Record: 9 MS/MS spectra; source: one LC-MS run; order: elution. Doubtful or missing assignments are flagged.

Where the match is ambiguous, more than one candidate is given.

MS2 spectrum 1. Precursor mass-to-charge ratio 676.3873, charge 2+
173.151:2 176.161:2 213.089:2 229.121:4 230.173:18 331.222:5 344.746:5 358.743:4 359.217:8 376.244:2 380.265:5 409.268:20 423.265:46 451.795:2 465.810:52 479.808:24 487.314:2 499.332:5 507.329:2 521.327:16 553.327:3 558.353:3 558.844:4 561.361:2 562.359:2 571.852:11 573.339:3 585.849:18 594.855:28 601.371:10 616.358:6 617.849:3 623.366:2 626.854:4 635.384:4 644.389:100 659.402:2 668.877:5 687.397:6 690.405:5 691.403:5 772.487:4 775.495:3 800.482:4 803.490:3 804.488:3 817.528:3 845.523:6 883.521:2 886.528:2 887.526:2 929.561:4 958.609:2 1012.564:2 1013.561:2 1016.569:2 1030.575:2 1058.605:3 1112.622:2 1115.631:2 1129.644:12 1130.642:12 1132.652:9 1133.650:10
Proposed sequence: (+229.16)-EK(+229.16)EIM(+15.99)EV (prob. 90%)
Bonds covered: 5 of 6
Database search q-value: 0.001
Organism: Desulfitobacterium hafniense
Residues whose order the peaks leave open: K2-E3
Labelled peaks: 359.217 b1+ | 845.523 b3+ | 958.609 b4+ | 479.808 b4++ | 553.327 b5++ | 617.849 b6++ | 229.121 y2-H2O+ | 929.561 y6-CH4SO+ | 331.222 a1+ | 817.528 a3+ | 644.389 prec-CH4SO++ | 230.173 cleaved tag

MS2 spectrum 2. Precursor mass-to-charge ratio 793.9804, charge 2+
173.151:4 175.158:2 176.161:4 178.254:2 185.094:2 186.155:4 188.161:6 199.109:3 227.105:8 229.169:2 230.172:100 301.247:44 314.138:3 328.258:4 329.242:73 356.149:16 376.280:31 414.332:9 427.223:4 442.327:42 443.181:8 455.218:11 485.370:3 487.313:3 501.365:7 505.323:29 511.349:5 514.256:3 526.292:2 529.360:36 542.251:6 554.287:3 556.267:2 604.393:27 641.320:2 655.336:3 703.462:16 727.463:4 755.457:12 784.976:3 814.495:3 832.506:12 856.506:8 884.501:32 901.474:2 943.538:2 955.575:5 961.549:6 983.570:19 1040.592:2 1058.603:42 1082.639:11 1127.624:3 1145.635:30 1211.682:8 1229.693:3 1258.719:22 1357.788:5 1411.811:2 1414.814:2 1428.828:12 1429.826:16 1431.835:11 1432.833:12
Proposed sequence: (+229.16)-VISPEEVVEK(+229.16) (prob. 99%)
Bonds covered: 9 of 9
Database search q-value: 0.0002
Organism: Desulfitobacterium hafniense
Residues whose order the peaks leave open: none
Labelled peaks: 376.280 y1+ | 505.323 y2+ | 604.393 y3+ | 703.462 y4+ | 832.506 y5+ | 961.549 y6+ | 1058.603 y7+ | 1145.635 y8+ | 1258.719 y9+ | 329.242 b1+ | 442.327 b2+ | 529.360 b3+ | 755.457 b5+ | 884.501 b6+ | 983.570 b7+ | 1082.639 b8+ | 1211.682 b9+ | 487.313 y2-H2O+ | 814.495 y5-H2O+ | 943.538 y6-H2O+ | 1040.592 y7-H2O+ | 1127.624 y8-H2O+ | 511.349 b3-H2O+ | 301.247 a1+ | 414.332 a2+ | 501.365 a3+ | 727.463 a5+ | 856.506 a6+ | 955.575 a7+ | 784.976 prec-H2O++ | 185.094 int(SP) | 199.109 int(PE-CO) | 227.105 int(PE) | 314.138 int(SPE) | 356.149 int(PEE) | 427.223 int(ISPE) | 443.181 int(SPEE) | 455.218 int(PEEV) | 554.287 int(PEEVV) | 230.172 cleaved tag

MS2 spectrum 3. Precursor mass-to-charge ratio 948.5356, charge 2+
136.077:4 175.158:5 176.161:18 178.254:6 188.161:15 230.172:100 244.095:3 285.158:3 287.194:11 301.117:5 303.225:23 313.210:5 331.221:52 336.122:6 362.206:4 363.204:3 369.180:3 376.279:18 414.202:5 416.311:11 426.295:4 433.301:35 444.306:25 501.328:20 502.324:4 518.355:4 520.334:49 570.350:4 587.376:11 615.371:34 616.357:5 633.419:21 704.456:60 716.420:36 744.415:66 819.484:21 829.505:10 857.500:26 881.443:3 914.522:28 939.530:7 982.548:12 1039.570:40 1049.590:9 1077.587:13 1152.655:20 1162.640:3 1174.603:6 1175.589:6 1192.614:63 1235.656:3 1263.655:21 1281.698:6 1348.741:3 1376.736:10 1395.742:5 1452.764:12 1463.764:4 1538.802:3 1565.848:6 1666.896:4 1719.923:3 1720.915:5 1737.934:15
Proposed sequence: (+229.16)-TLGNELGYDALSGK(+229.16) (prob. 99%)
Bonds covered: 13 of 13
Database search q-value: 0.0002
Organism: Desulfitobacterium hafniense
Residues whose order the peaks leave open: none
Labelled peaks: 376.279 y1+ | 433.301 y2+ | 520.334 y3+ | 633.419 y4+ | 704.456 y5+ | 819.484 y6+ | 982.548 y7+ | 1039.570 y8+ | 1152.655 y9+ | 1281.698 y10+ | 1395.742 y11+ | 1452.764 y12+ | 1565.848 y13+ | 331.221 b1+ | 444.306 b2+ | 501.328 b3+ | 615.371 b4+ | 744.415 b5+ | 857.500 b6+ | 914.522 b7+ | 1077.587 b8+ | 1192.614 b9+ | 1263.655 b10+ | 1376.736 b11+ | 1463.764 b12+ | 502.324 y3-H2O+ | 426.295 b2-H2O+ | 1174.603 b9-H2O+ | 1175.589 b9-NH3+ | 303.225 a1+ | 416.311 a2+ | 587.376 a4+ | 716.420 a5+ | 829.505 a6+ | 1049.590 a8+ | 1235.656 a10+ | 1348.741 a11+ | 939.530 prec-H2O++ | 244.095 int(NE) | 285.158 int(LGN) | 301.117 int(GNE) | 336.122 int(GYD) | 414.202 int(LGNE) | 136.077 immonium Y | 230.172 cleaved tag

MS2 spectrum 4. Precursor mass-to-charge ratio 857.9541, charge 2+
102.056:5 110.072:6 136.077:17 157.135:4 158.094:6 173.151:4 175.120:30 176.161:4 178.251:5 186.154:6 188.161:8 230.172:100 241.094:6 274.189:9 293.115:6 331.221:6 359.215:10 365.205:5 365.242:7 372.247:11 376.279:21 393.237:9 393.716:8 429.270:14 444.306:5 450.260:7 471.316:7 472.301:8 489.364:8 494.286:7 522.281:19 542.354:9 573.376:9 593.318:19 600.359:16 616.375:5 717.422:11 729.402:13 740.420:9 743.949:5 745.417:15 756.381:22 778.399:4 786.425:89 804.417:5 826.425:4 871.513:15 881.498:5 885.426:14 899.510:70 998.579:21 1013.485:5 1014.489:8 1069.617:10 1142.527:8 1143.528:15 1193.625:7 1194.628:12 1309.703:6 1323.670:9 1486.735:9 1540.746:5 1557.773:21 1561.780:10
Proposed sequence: (+229.16)-YEAYEQELTALR (prob. 99%)
Bonds covered: 8 of 11
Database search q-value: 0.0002
Organism: Desulfitobacterium hafniense
Residues whose order the peaks leave open: L8-L11
Labelled peaks: 175.120 y1+ | 573.376 y5+ | 1193.625 y10+ | 393.237 b1+ | 522.281 b2+ | 593.318 b3+ | 756.381 b4+ | 885.426 b5+ | 1013.485 b6+ | 1142.527 b7+ | 158.094 y1-NH3+ | 365.242 a1+ | 494.286 a2+ | 102.056 immonium E | 136.077 immonium Y | 230.172 cleaved tag

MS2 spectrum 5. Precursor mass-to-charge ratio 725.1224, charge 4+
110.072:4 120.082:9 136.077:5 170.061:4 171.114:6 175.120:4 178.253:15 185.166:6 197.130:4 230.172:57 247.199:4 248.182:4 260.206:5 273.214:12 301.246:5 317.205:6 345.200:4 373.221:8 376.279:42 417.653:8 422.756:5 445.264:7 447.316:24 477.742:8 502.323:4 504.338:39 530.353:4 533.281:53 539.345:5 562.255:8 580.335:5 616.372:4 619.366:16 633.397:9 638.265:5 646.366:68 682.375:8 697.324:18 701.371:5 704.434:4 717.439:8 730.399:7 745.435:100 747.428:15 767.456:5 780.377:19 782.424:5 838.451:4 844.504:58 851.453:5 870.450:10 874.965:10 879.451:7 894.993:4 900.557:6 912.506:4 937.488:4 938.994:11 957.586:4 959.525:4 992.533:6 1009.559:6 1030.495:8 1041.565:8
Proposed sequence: (+229.16)-INDEVDDIFGHTALM(+15.99)TSAQAM(+15.99)K(+229.16) (prob. 60%); else something unlisted (prob. 40%)
Labelled peaks: 376.279 y1+ | 701.371 b4+ | 1030.495 b7+ | 530.353 y3-CH4SO+ | 782.424 b5-H2O+ | 110.072 immonium H | 120.082 immonium F | 230.172 cleaved tag

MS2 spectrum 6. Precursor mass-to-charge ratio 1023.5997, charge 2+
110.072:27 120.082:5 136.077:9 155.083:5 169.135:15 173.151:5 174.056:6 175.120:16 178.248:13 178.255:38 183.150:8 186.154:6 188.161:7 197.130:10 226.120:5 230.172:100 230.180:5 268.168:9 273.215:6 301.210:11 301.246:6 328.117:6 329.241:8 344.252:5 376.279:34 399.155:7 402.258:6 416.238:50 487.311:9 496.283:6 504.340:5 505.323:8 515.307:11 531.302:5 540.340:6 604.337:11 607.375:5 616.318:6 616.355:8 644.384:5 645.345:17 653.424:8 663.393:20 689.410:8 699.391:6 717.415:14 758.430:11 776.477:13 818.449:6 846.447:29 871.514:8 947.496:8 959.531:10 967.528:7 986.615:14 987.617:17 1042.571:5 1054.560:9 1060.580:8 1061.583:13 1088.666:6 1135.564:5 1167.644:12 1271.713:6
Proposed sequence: (+229.16)-ADVTTEITPLIGTEK(+229.16) (prob. 99%)
Bonds covered: 11 of 14
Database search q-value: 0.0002
Organism: Desulfitobacterium hafniense
Residues whose order the peaks leave open: T5-E6, P9-L10, G12-T13
Labelled peaks: 376.279 y1+ | 505.323 y2+ | 663.393 y4+ | 776.477 y5+ | 986.615 y7+ | 301.210 b1+ | 416.238 b2+ | 515.307 b3+ | 616.355 b4+ | 846.447 b6+ | 959.531 b7+ | 1060.580 b8+ | 699.391 b5-H2O+ | 1042.571 b8-H2O+ | 273.215 a1+ | 487.311 a3+ | 818.449 a6+ | 230.172 cleaved tag | 987.617 y7+ 13C

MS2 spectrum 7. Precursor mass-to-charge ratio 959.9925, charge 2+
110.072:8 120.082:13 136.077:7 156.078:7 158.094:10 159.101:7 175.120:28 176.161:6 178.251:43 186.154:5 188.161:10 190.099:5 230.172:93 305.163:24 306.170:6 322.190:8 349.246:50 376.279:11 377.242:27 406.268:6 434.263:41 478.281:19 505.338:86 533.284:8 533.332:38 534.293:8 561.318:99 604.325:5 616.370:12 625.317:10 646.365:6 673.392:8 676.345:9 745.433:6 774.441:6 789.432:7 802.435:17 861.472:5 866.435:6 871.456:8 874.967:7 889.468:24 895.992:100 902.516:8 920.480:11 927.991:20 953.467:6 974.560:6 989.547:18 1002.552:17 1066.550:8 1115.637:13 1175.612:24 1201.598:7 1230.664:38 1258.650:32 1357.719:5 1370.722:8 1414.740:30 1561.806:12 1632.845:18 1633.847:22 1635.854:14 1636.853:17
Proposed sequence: (+229.16)-FGVM(+15.99)GESLLDM(+15.99)GVFR (prob. 99%)
Bonds covered: 10 of 14
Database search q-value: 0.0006
Organism: Desulfitobacterium hafniense
Residues whose order the peaks leave open: M4-E6, L9-D10, G12-V13
Labelled peaks: 175.120 y1+ | 322.190 y2+ | 478.281 y4+ | 625.317 y5+ | 377.242 b1+ | 434.263 b2+ | 533.332 b3+ | 866.435 b6+ | 953.467 b7+ | 1066.550 b8+ | 158.094 y1-NH3+ | 305.163 y2-NH3+ | 561.318 y5-CH4SO+ | 676.345 y6-CH4SO+ | 789.432 y7-CH4SO+ | 902.516 y8-CH4SO+ | 989.547 y9-CH4SO+ | 1175.612 y11-CH4SO+ | 616.370 b4-CH4SO+ | 673.392 b5-CH4SO+ | 802.435 b6-CH4SO+ | 889.468 b7-CH4SO+ | 1002.552 b8-CH4SO+ | 1115.637 b9-CH4SO+ | 1230.664 b10-CH4SO+ | 349.246 a1+ | 406.268 a2+ | 505.338 a3+ | 927.991 prec-CH4SO++ | 120.082 immonium F | 230.172 cleaved tag

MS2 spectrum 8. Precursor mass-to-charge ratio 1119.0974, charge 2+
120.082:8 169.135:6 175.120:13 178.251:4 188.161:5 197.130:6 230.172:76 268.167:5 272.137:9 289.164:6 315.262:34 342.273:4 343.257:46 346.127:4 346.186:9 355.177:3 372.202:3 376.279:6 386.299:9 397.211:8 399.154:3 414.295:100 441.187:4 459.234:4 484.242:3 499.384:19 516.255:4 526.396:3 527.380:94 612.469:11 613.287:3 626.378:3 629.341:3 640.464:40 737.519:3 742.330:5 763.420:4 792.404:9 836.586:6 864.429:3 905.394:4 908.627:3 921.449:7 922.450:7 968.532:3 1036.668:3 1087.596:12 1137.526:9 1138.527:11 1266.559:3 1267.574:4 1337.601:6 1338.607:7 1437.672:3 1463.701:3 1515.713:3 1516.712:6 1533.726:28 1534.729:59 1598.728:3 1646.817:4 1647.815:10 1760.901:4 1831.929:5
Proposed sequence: (+229.16)-IALLPVAESEEYLGSM(+15.99)NR (prob. 99%)
Bonds covered: 9 of 17
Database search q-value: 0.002
Organism: Desulfitobacterium hafniense
Residues whose order the peaks leave open: A7-E8, S9-M16
Labelled peaks: 175.120 y1+ | 289.164 y2+ | 343.257 b1+ | 414.295 b2+ | 527.380 b3+ | 640.464 b4+ | 737.519 b5+ | 836.586 b6+ | 1036.668 b8+ | 272.137 y2-NH3+ | 372.202 y3-CH4SO+ | 459.234 y4-CH4SO+ | 516.255 y5-CH4SO+ | 629.341 y6-CH4SO+ | 792.404 y7-CH4SO+ | 921.449 y8-CH4SO+ | 1137.526 y10-CH4SO+ | 1337.601 y12-CH4SO+ | 742.330 y13-NH3++ | 1533.726 y14-CH4SO+ | 1646.817 y15-CH4SO+ | 315.262 a1+ | 386.299 a2+ | 499.384 a3+ | 612.469 a4+ | 169.135 int(PV-CO) | 197.130 int(PV) | 268.167 int(PVA) | 346.127 int(ESE) | 397.211 int(PVAE) | 484.242 int(PVAES) | 613.287 int(PVAESE) | 230.172 cleaved tag | 922.450 y8-CH4SO+ 13C | 1138.527 y10-CH4SO+ 13C | 1338.607 y12-CH4SO+ 13C

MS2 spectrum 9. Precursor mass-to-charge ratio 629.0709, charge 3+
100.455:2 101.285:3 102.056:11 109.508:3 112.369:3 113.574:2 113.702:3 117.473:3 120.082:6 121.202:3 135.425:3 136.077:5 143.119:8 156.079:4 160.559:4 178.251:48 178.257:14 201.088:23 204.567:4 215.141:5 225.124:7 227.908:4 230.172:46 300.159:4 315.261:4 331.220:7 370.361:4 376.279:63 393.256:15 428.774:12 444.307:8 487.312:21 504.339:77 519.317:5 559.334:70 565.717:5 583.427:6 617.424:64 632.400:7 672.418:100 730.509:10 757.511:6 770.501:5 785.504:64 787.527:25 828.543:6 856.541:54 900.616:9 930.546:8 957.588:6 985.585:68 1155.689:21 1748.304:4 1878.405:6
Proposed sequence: (+229.16)-TLDLLAELGILQK(+229.16) (prob. 99%)
Bonds covered: 12 of 12
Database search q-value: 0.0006
Organism: Desulfitobacterium hafniense
Residues whose order the peaks leave open: none
Labelled peaks: 376.279 y1+ | 504.339 y2+ | 617.424 y3+ | 730.509 y4+ | 787.527 y5+ | 900.616 y6+ | 331.220 b1+ | 444.307 b2+ | 559.334 b3+ | 672.418 b4+ | 785.504 b5+ | 856.541 b6+ | 985.585 b7+ | 1155.689 b9+ | 487.312 y2-NH3+ | 770.501 y5-NH3+ | 757.511 a5+ | 828.543 a6+ | 957.588 a7+ | 201.088 int(AE) | 300.159 int(ELG) | 102.056 immonium E | 230.172 cleaved tag

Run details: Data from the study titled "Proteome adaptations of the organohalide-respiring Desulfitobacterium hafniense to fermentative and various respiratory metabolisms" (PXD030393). The sample originates from Desulfitobacterium hafniense DCB-2. The sample: strain: DCB-2; material: cells; extract: OFF-Gel peptide fraction; fraction: 01. Protein digestion was performed with trypsin. Instrument used: Orbitrap Fusion Lumos. Fragmentation used: HCD.